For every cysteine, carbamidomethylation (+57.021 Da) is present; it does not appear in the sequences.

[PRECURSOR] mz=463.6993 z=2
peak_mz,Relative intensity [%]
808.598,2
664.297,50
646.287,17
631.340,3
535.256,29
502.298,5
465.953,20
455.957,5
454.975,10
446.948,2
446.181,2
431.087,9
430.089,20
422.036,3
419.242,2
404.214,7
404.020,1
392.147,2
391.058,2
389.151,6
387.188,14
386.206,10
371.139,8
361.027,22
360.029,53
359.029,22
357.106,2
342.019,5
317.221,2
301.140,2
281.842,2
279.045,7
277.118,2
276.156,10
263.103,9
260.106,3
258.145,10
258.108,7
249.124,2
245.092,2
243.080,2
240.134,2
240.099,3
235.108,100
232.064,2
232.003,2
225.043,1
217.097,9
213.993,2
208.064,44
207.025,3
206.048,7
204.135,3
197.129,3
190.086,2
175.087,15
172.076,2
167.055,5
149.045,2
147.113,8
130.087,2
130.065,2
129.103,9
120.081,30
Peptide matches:
#1 DFEMQEK: 99%
Bonds covered: 5 of 6
Organism: Homo sapiens
Observed mass: 925.384 Da
Order taken from the database: D1-F2
Peak assignments: 120.081 = Imm-F | 129.103 = y1-H2O | 130.087 = y1-NH3 | 147.113 = y1 | 235.108 = a2 | 240.099 = internal QE-H2O | 245.092 = b2-H2O | 249.124 = internal FE-CO | 258.108 = internal QE | 258.145 = y2-H2O | 260.106 = internal MQ | 263.103 = b2 | 276.156 = y2 | 277.118 = internal FE | 371.139 = internal EMQ-H2O | 386.206 = y3-H2O | 387.188 = y3-NH3 | 389.151 = internal EMQ | 392.147 = b3 | 404.214 = y3 | 535.256 = y4 | 646.287 = y5-H2O | 664.297 = y5

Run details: Source organism: Homo sapiens. Proteolysis: trypsin. Precursors were fragmented using HCD.